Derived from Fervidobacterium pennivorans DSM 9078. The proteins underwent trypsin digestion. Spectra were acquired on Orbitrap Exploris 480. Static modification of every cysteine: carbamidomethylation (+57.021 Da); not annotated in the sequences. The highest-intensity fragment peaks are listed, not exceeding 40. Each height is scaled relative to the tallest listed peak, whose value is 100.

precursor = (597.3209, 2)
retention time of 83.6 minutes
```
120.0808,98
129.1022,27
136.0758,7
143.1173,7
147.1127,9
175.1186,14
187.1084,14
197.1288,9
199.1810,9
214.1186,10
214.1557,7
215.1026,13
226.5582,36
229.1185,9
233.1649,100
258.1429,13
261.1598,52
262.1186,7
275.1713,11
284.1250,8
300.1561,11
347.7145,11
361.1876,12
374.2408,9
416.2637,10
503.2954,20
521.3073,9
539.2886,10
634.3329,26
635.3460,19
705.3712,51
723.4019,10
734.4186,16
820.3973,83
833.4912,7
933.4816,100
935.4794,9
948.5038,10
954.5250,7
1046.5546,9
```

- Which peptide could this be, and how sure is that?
  FLLDAMSGAIR
Match confidence: 98%

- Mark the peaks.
  120.0808: imm. F; 175.1186: y1; 229.1185: int(LD); 233.1649: a2; 261.1598: b2; 300.1561: int(LDA); 374.2408: b3; 416.2637: y4; 503.2954: y5; 634.3329: y6; 705.3712: y7; 820.3973: y8; 933.4816: y9
Looks chimeric with: QLAKDIAVDVVNFVQK (3+), giving 147.1127: y1; 275.1713: y2; 521.3073: y4; 635.3460: y5; 734.4186: y6; 833.4912: y7; 954.5250: b9